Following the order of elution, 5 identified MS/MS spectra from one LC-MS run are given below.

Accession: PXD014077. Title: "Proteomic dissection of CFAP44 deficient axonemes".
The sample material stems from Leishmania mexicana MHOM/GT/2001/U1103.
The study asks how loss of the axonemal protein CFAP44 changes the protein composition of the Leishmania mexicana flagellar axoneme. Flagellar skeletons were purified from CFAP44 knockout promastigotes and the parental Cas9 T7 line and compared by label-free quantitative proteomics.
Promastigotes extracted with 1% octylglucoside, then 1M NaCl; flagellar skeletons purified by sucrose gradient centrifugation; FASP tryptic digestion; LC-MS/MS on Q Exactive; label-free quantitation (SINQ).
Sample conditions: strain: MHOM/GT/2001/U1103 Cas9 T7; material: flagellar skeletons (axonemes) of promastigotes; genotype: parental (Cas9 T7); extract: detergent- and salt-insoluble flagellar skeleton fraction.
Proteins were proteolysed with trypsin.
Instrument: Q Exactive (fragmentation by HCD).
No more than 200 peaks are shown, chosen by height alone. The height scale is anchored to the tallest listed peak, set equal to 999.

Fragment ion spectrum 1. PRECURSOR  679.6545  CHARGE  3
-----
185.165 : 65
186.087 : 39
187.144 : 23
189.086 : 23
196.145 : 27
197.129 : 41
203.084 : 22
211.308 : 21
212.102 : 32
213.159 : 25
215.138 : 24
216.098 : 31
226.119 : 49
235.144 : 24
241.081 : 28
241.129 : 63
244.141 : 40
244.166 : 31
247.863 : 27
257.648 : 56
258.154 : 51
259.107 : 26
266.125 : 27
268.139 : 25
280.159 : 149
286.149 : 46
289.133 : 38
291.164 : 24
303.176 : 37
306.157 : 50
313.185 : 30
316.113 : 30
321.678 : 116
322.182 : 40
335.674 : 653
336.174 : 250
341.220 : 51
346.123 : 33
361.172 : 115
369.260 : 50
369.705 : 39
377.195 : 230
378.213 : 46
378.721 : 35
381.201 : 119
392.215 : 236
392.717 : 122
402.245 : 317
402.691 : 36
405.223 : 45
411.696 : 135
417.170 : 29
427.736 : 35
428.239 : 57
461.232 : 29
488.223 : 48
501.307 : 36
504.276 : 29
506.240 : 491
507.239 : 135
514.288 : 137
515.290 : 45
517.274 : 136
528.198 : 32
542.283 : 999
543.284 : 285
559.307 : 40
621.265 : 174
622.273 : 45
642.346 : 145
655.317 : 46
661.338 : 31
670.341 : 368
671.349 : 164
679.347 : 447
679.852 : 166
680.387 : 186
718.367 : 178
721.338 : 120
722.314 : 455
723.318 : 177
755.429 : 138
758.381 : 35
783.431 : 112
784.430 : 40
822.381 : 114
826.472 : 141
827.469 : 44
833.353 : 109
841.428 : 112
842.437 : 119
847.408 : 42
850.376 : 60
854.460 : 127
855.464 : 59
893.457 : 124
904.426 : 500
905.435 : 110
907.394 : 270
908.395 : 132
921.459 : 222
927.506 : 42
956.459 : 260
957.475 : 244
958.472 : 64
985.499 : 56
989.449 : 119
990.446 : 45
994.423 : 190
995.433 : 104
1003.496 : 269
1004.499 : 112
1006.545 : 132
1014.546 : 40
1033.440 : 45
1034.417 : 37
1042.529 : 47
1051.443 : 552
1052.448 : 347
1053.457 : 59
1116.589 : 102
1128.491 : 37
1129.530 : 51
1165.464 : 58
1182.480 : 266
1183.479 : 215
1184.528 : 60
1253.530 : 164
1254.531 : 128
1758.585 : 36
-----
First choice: TRFHQLAMGSGQTDEAMR at M+1
Confidence: almost certain, 99%
Neutral mass: 2035.942 Da (M+1 peak); Stretches of unproven order: T1-R2, M17-R18
Matched peaks: 542.283: b4, 335.674: b5^2+, 1051.443: y10, 506.240: y4, 722.314: y6, 670.341: b5, 1052.448: y10 M+1, 543.284: b4 M+1, 907.394: y8, 1182.480: y11, 336.174: b5^2+ M+1, 392.215: b6^2+, 377.195: y3, 1183.479: y11 M+1, 994.423: y9, 723.318: y6 M+1, 621.265: y5, 671.349: b5 M+1, 1253.530: y12, 642.346: a5, 826.472: a7, 755.429: a6, 514.288: a4, 507.239: y4 M+1, 908.395: y8 M+1, 1254.531: y12 M+1, 854.460: b7, 392.717: b6^2+ M+1, 783.431: b6, 833.353: y7-17, 995.433: y9 M+1, 241.129: b2-17, 850.376: y7, 1053.457: y10 M+2, 855.464: b7 M+1, 1165.464: y11-17, 428.239: b7^2+ M+1, 985.499: b8, 258.154: b2, 306.157: y2, 488.223: y4-18, 1042.529: b9, 515.290: a4 M+1, 1033.440: y10-18, 622.273: y5 M+1, 405.223: b3, 827.469: a7 M+1, 784.430: b6 M+1, 186.087: internal GQ, 289.133: y2-17, 1034.417: y10-17, 427.736: b7^2+, 346.123: internal TDE, 313.185: internal QLA, 316.113: internal DEA, 417.170: y7-17^2+, 266.125: internal HQ, 203.084: internal AM

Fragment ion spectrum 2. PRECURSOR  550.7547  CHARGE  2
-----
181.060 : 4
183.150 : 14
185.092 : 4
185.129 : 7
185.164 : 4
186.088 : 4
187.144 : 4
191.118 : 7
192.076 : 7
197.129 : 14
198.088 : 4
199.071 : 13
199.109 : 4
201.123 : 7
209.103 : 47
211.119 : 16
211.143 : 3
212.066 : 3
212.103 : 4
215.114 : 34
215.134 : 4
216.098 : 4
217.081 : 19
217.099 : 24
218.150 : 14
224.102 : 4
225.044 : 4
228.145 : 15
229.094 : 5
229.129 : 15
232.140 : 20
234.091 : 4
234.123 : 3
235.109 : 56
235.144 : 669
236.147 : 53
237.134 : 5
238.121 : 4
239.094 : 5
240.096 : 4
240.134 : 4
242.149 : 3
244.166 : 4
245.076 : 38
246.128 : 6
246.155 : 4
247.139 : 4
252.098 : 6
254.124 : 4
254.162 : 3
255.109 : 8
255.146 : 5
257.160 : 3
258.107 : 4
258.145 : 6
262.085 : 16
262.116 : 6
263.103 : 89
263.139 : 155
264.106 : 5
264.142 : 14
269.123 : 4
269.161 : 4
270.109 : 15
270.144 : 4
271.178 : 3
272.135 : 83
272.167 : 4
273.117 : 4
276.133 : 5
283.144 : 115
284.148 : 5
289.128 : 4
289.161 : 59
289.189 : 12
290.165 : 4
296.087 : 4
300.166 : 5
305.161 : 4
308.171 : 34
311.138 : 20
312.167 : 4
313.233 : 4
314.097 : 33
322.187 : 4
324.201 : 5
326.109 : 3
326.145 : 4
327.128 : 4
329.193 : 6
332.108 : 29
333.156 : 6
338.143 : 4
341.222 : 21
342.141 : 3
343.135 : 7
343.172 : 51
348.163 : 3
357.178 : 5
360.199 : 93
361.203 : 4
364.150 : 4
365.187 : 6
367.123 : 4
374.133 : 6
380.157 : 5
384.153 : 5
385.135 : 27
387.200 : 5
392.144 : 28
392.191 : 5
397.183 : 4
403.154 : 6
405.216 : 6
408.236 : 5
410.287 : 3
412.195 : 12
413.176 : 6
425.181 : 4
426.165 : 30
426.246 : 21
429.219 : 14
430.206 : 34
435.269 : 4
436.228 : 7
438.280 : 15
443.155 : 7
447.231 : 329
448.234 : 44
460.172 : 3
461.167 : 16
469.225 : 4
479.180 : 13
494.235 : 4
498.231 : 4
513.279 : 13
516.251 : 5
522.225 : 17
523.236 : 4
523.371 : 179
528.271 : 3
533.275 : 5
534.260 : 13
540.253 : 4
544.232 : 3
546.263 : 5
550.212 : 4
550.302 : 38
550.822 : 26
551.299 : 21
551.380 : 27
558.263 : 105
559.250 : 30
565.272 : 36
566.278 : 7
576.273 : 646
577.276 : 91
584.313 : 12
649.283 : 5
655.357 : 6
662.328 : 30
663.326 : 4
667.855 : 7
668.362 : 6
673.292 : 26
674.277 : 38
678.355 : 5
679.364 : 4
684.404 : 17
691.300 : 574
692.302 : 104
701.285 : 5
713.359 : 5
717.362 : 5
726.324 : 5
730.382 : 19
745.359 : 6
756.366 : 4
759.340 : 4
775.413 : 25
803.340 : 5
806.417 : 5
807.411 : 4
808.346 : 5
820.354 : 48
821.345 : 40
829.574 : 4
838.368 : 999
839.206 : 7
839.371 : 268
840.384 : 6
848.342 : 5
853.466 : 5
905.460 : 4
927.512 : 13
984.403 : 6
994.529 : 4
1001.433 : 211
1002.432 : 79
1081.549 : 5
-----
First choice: VYFDESAGGR
Confidence: almost certain, 99%
Error: +1.3 ppm; Neutral mass: 1099.495 Da; Stretches of unproven order: G9-R10
Matched peaks: 838.368: y8, 235.144: a2, 576.273: y6, 691.300: y7, 447.231: y5, 839.371: y8 M+1, 1001.433: y9, 263.139: b2, 283.144: internal YF-28, 558.263: y6-18, 692.302: y7 M+1, 360.199: y4, 577.276: y6 M+1, 263.103: internal FD, 272.135: y3-17, 1002.432: y9 M+1, 289.161: y3, 235.109: internal FD-28, 236.147: a2 M+1, 343.172: y4-17, 820.354: y8-18, 448.234: y5 M+1, 821.345: y8-17, 245.076: internal DE, 674.277: y7-17, 430.206: y5-17, 215.114: y2-17, 314.097: internal DES-18, 426.165: internal YFD, 559.250: y6-17, 332.108: internal DES, 392.144: internal FDE, 673.292: y7-18, 311.138: internal YF, 232.140: y2, 217.081: internal ES, 264.142: b2 M+1, 429.219: y5-18, 199.071: internal ES-18, 479.180: internal FDES, 984.403: y9-17, 374.133: internal FDE-18, 264.106: internal FD M+1, 284.148: internal YF-28 M+1, 216.098: internal SAG, 273.117: internal SAGG, 290.165: y3 M+1, 198.088: internal SAG-18, 361.203: y4 M+1, 186.088: internal AGG

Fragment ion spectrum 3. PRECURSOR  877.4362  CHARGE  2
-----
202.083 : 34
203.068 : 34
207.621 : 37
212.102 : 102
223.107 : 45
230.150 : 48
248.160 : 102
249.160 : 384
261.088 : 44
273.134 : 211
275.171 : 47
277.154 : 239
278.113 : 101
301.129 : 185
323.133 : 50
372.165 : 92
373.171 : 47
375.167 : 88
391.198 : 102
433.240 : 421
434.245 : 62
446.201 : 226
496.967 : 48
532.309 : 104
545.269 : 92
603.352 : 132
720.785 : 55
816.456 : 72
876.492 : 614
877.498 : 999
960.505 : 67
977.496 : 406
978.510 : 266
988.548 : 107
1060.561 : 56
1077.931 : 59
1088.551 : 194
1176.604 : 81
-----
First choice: LYNWAQPNYAVGQTK at M+1
Confidence: highly likely, 95%
Neutral mass: 1752.858 Da (M+1 peak); Stretches of unproven order: L1-Y2, A5-Q6, P7-Y9, G12-Q13, T14-K15
Matched peaks: 433.240: y4, 977.496: y9, 249.160: a2, 277.154: b2, 446.201: internal PNYA, 273.134: internal NW-28, 301.129: internal NW, 603.352: y6, 532.309: y5, 248.160: y2, 212.102: internal PN, 391.198: b3, 278.113: internal YN, 372.165: internal NWA, 545.269: internal PNYAV, 375.167: internal PNY, 1176.604: y11, 434.245: y4 M+1, 230.150: y2-18, 373.171: internal NWA M+1

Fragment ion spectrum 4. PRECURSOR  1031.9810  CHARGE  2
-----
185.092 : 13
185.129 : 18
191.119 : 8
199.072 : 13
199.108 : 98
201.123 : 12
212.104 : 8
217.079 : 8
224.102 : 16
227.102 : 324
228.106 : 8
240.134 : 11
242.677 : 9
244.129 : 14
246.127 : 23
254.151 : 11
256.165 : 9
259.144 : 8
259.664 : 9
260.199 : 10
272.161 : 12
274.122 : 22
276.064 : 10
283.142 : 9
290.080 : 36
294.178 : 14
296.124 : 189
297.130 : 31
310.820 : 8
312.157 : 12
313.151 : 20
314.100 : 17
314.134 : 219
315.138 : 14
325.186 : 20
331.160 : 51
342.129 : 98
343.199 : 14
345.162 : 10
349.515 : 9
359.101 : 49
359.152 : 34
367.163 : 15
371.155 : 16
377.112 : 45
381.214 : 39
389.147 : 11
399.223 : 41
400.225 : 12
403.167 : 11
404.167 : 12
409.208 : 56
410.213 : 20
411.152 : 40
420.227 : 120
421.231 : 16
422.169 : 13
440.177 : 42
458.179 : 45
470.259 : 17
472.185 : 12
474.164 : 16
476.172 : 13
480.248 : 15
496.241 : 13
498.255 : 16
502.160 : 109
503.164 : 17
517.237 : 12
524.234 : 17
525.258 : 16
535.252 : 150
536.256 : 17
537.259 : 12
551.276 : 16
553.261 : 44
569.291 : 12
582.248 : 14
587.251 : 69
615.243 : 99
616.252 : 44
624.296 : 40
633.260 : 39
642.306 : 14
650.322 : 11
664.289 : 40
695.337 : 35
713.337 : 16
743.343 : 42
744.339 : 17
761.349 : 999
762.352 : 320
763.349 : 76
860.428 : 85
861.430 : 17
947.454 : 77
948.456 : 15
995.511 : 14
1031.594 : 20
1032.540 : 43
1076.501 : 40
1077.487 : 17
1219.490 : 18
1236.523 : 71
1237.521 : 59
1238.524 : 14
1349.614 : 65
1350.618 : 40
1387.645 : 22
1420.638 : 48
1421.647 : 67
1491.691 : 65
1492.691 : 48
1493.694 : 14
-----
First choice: GSPESIAALC[+57.0215]ESVPEDC[+57.0215]LK at M+1
Confidence: almost certain, 99%
Neutral mass: 2061.947 Da (M+1 peak); Stretches of unproven order: G1-E4, L18-K19
Matched peaks: 761.349: y6, 227.102: internal PE, 762.352: y6 M+1, 314.134: internal SPE, 296.124: internal SPE-18, 535.252: y4, 420.227: y3, 502.160: internal PEDC[+57.0215], 615.243: internal PEDC[+57.0215]L, 342.129: internal PED, 199.108: internal PE-28, 860.428: y7, 947.454: y8, 1236.523: y10, 1421.647: y12 M+1, 1349.614: y11, 1491.691: y13, 1237.521: y10 M+1, 359.101: internal C[+57.0215]ES-18, 1420.638: y12, 1492.691: y13 M+1, 458.179: b5, 377.112: internal C[+57.0215]ES, 616.252: internal PEDC[+57.0215]L M+1, 553.261: b6-18, 743.343: y6-18, 440.177: b5-18, 1350.618: y11 M+1, 1076.501: y9, 624.296: b7-18, 664.289: y5, 290.080: internal C[+57.0215]E, 695.337: b8-18, 297.130: internal SPE-18 M+1, 246.127: internal LC[+57.0215]-28, 274.122: internal LC[+57.0215], 185.129: internal IA, 1219.490: y10-17, 503.164: internal PEDC[+57.0215] M+1, 536.256: y4 M+1, 744.339: y6-18 M+1, 861.430: y7 M+1, 421.231: y3 M+1, 371.155: b4, 713.337: b8, 498.255: internal PESIA, 224.102: b3-18, 948.456: y8 M+1, 343.199: internal SIAA, 642.306: b7, 1493.694: y13 M+2, 315.138: internal SPE M+1, 1238.524: y10 M+2, 185.092: internal SP, 569.291: internal PESIAA, 517.237: y4-18, 537.259: y4 M+2, 201.123: internal SI, 272.161: internal SIA, 254.151: internal SIA-18, 403.167: internal LC[+57.0215]E, 389.147: internal DC[+57.0215]L, 276.064: internal DC[+57.0215], 260.199: y2, 256.165: internal IAA, 228.106: internal PE M+1

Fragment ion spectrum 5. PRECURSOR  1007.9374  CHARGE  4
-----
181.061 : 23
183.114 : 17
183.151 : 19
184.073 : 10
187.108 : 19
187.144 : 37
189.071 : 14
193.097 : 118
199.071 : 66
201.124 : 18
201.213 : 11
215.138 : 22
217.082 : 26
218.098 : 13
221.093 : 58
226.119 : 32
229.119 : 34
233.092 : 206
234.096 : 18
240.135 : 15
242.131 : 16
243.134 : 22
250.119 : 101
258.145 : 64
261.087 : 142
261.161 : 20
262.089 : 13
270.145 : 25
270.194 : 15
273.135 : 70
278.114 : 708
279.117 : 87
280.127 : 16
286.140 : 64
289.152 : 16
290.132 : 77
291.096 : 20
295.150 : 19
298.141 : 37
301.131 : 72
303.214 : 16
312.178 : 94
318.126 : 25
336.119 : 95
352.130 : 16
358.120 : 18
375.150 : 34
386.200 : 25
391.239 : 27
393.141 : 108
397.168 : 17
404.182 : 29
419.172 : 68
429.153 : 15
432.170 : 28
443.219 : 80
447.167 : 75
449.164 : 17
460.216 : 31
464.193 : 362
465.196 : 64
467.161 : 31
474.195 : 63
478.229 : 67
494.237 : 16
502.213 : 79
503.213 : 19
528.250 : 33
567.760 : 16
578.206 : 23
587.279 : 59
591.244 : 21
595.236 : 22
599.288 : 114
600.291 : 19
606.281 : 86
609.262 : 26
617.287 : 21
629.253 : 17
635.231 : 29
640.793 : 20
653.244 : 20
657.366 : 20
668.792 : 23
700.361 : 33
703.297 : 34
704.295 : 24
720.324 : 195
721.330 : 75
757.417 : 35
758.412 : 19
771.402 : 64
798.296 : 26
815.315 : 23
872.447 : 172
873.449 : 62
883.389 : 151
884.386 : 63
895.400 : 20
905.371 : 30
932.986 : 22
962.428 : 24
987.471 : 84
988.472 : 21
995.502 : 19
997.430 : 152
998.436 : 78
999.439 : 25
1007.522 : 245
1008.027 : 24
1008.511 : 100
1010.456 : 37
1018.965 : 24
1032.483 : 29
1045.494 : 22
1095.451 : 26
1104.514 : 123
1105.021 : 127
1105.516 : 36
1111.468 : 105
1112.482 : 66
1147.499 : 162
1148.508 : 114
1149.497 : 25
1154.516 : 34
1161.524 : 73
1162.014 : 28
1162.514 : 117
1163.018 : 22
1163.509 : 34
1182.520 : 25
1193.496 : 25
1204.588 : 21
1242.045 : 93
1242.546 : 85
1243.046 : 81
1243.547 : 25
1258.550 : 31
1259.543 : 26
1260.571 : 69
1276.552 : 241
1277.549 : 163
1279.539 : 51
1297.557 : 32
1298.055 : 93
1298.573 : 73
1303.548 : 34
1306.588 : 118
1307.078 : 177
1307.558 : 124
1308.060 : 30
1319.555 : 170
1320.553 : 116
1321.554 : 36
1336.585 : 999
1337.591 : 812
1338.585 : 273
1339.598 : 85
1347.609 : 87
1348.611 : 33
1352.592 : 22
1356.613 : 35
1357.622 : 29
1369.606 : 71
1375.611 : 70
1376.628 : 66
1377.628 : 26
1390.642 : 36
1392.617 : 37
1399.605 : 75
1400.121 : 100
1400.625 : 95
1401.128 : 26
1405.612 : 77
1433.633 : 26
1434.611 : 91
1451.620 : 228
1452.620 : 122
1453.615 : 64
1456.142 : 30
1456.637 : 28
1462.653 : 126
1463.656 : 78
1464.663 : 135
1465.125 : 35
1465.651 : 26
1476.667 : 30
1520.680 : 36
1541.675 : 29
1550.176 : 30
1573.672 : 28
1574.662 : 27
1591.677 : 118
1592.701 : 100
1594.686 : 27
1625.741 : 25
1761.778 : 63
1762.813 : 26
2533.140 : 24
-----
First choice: YNWMGYDGIESVEC[+57.0215]DTALLRSDN[+0.9840]GPANNYNYMHR at M+2
Confidence: highly likely, 90%
Neutral mass: 4027.720 Da (M+2 peak); Stretches of unproven order: Y1-N2, G5-Y6, D7-G8, I9-E10, S11-E13, C14-D15, T16-D22, G24-P25, H33-R34
Matched peaks: 1336.585: y11, 1337.591: y11 M+1, 278.114: b2, 464.193: b3, 1338.585: y11 M+2, 1451.620: y12, 720.324: y5, 1319.555: y11-17, 997.430: y7, 883.389: y6, 261.087: b2-17, 1105.021: y19^2+ M+1, 1104.514: y19^2+, 1452.620: y12 M+1, 193.097: internal GY-28, 1320.553: y11-17 M+1, 393.141: internal GYDG, 1111.468: y8, 250.119: a2, 336.119: internal GYD, 312.178: y2, 1298.055: y22-17^2+, 1242.045: y21^2+, 279.117: b2 M+1, 606.281: y4, 1339.598: y11 M+3, 1242.546: y21^2+ M+1, 1243.046: y21^2+ M+2, 443.219: y3, 998.436: y7 M+1, 290.132: internal WM-28, 447.167: b3-17, 1399.605: y24^2+, 721.330: y5 M+1, 301.131: internal NW, 273.135: internal NW-28, 199.071: internal ES-18, 1453.615: y12 M+2, 465.196: b3 M+1, 286.140: internal DGI, 884.386: y6 M+1, 474.195: internal RSDN[+0.9840], 221.093: internal GY, 1520.680: y26^2+, 1105.516: y19^2+ M+2, 1321.554: y11-17 M+2, 375.150: internal WMG, 703.297: y5-17, 229.119: internal VE, 226.119: internal GPA, 1297.557: y22-18^2+, 467.161: internal MGYD, 635.231: b5-17, 432.170: internal NWM, 798.296: b6-17, 217.082: internal ES, 1182.520: y9, 999.439: y7 M+2, 1243.547: y21^2+ M+3, 318.126: internal WM, 704.295: y5-17 M+1, 815.315: b6, 578.206: b4-17, 668.792: y11^2+, 595.236: b4, 215.138: internal IE-28, 243.134: internal IE, 187.108: internal SV, 295.150: y2-17, 201.124: internal VE-28, 352.130: internal MGY, 270.194: internal LR, 189.071: internal MG, 262.089: b2-17 M+1